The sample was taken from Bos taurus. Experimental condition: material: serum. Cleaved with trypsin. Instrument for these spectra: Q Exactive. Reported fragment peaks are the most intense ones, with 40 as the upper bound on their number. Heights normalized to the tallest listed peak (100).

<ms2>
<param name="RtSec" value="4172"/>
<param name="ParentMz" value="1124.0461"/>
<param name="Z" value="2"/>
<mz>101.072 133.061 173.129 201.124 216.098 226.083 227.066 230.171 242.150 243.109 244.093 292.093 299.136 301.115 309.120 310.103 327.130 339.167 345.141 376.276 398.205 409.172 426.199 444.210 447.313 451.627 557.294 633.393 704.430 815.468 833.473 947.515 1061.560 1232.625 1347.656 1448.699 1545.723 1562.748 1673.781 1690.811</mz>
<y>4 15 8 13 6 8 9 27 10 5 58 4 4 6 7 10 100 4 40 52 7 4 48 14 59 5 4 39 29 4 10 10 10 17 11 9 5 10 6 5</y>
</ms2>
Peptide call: DQTVIQNTDGNNNEAWAK[TMT6plex]
Assignment confidence: 0.99
PTMs: a TMT 6/10/11-plex tag on K18 | Formula: C91[13C]4H148N27[15N]O35 | Monoisotopic mass: 2246.0766 Da | Precursor mass error: +0.4 ppm | Share of listed intensity explained: 91% | Backbone bonds with an ion: 15 of 17 | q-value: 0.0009 | Protein's organism: Bos taurus | Measured neutral mass: 2246.078 Da | Order taken from the database: D1-Q2, G10-N11
Fragment assignments:
101.07 → immonium Q
173.13 → internal TV-CO
201.12 → internal TV
216.10 → a2
226.08 → b2-H2O
227.07 → b2-NH3
230.17 → whole tag
242.15 → internal IQ
243.11 → internal QN
244.09 → b2
327.13 → b3-H2O
345.14 → b3
376.28 → y1
426.20 → b4-H2O
444.21 → b4
447.31 → y2
557.29 → b5
633.39 → y3
704.43 → y4
815.47 → y5-H2O
833.47 → y5
947.52 → y6
1061.56 → y7
1232.63 → y9
1347.66 → y10
1448.70 → y11
1545.72 → y12-NH3
1562.75 → y12
1673.78 → y13-NH3
1690.81 → y13